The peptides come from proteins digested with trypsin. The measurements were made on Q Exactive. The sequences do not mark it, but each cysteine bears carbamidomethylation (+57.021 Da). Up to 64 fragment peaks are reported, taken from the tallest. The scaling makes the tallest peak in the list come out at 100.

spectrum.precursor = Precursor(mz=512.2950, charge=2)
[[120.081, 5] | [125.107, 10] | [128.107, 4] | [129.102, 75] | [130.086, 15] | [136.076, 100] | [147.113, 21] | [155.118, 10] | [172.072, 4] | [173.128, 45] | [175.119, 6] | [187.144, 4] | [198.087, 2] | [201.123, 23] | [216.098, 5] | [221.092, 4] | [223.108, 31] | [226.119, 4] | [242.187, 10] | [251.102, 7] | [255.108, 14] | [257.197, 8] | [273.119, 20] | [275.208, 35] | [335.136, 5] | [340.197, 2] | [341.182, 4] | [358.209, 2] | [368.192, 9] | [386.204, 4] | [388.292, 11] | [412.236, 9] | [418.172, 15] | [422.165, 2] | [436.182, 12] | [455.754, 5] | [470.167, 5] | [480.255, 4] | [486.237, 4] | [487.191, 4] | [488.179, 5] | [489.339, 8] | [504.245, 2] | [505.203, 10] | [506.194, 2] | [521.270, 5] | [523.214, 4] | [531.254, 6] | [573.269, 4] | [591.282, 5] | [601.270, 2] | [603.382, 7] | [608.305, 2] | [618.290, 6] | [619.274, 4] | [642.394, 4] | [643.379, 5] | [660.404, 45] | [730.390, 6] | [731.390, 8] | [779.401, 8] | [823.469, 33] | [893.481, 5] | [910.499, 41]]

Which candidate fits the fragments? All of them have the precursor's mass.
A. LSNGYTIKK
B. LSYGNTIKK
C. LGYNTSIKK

Candidate B. Ion types: b and y; matched: 9 for A, 11 for B and 5 for C.

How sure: secure, 99%
Ions assigned: {"y1-H2O": 129.102, "y1-NH3": 130.086, "immonium Y": 136.076, "y1": 147.113, "GN internal": 172.072, "a2": 173.128, "NT-H2O internal": 198.087, "b2": 201.123, "NT internal": 216.098, "YG internal": 221.092, "SY-CO internal": 223.108, "IK internal": 242.187, "SY internal": 251.102, "GNT-H2O internal": 255.108, "y2-H2O": 257.197, "GNT internal": 273.119, "y2": 275.208, "YGN internal": 335.136, "GNTI internal": 386.204, "y3": 388.292, "y7²⁺": 412.236, "SYGN internal": 422.165, "YGNT internal": 436.182, "y8²⁺": 455.754, "y4": 489.339, "y5": 603.382, "b6-H2O": 618.290, "b6-NH3": 619.274, "y6-H2O": 642.394, "y6-NH3": 643.379, "y6": 660.404, "y7": 823.469, "y8-NH3": 893.481, "y8": 910.499}